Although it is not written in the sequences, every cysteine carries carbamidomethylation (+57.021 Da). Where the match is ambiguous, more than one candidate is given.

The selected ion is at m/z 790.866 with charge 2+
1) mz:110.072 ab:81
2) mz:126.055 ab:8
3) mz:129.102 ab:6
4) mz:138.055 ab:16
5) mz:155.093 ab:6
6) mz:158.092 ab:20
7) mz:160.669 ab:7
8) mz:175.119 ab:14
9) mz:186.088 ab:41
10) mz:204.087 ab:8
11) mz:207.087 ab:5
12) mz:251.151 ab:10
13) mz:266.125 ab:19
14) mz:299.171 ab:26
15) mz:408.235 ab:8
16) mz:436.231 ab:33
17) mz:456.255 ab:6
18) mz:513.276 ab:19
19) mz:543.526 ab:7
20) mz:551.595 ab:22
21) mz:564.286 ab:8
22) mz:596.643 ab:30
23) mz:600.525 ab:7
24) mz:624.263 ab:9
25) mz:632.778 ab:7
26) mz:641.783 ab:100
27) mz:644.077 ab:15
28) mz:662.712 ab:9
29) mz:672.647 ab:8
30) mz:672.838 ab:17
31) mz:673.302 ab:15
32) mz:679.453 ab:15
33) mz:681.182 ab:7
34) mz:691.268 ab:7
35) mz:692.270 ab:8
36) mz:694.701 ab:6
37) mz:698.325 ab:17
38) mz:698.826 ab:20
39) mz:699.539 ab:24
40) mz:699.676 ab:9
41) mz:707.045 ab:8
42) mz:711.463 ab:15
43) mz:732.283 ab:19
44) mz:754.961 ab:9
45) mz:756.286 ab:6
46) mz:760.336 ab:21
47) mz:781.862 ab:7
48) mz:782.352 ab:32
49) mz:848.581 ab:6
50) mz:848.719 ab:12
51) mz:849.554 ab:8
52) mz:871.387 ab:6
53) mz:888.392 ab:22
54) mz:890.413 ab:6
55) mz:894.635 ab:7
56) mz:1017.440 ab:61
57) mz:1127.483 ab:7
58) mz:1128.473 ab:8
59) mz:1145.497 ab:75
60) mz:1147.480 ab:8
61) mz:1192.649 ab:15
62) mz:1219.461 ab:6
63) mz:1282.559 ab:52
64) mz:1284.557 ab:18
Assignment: NAIHQEQSCGPPSR
Match confidence: high
Chemical formula: C63H101N23O23S | Theoretical neutral mass: 1579.7161 Da | Intensity explained: 65% | Observed mass: 1579.717 Da | Order taken from the database: N1-A2, P11-S13
Fragment matches: {"110.072": "immonium H", "158.092": "a2", "175.119": "y1", "186.088": "b2", "251.151": "internal IH", "266.125": "internal HQ", "299.171": "b3", "408.235": "a4", "436.231": "b4", "456.255": "y4", "513.276": "y5", "564.286": "b5", "632.778": "y11-H2O++", "641.783": "y11++", "673.302": "y6", "698.325": "y12++", "698.826": "y12++ 13C", "760.336": "y7", "781.862": "parent-H2O++", "782.352": "parent-NH3++", "888.392": "y8", "890.413": "b8-H2O", "1017.440": "y9", "1127.483": "y10-H2O", "1128.473": "y10-NH3", "1145.497": "y10", "1282.559": "y11"}

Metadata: Source organism: Homo sapiens. Recorded for this sample: material: ejaculated spermatozoa. enzyme=trypsin. Acquired with HCD fragmentation.